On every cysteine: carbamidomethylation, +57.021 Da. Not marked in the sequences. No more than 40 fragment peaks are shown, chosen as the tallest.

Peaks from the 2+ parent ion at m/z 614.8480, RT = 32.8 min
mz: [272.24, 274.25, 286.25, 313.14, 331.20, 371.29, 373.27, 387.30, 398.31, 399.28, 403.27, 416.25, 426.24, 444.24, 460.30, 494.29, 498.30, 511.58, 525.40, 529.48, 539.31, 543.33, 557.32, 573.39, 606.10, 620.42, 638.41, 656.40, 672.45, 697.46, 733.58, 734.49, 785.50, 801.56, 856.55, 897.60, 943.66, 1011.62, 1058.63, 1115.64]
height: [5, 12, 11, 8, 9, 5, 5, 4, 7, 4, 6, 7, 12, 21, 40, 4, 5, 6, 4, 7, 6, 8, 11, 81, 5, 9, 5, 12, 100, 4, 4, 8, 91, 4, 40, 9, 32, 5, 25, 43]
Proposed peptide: LGDSALVIGEVR
Estimated probability: 0.99
Modified residues: none
Precursor error: -0.7 ppm
Cleavages seen: 10 of 11
Measured neutral mass: 1227.681 Da
Order taken from the database: V11-R12
Fragment matches: 274.25 y2+ | 403.27 y3+ | 460.30 y4+ | 573.39 y5+ | 672.45 y6+ | 785.50 y7+ | 856.55 y8+ | 943.66 y9+ | 1058.63 y10+ | 1115.64 y11+ | 286.25 b3+ | 373.27 b4+ | 444.24 b5+ | 557.32 b6+ | 656.40 b7+ | 426.24 b5-H2O+ | 539.31 b6-H2O+ | 638.41 b7-H2O+ | 416.25 a5+ | 606.10 prec-H2O++

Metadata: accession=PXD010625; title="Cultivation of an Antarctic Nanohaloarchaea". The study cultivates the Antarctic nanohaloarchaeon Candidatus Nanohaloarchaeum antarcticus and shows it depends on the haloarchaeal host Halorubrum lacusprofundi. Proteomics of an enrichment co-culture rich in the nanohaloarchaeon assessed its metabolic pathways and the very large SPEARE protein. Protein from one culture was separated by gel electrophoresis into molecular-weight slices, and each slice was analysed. Conditions of this sample: run type: fraction series; organism: Candidatus Nanohaloarchaeum antarcticus with Halorubrum lacusprofundi (enrichment co-culture); material: cells (whole cell protein extract); extract: SDS-PAGE gel slice, in-gel trypsin digest; fraction: gel slice 95-175 kDa. The digestion used trypsin. The mass spectrometer was Orbitrap Fusion Lumos. Fragment masses are of low resolution, good to about 0.5 m/z.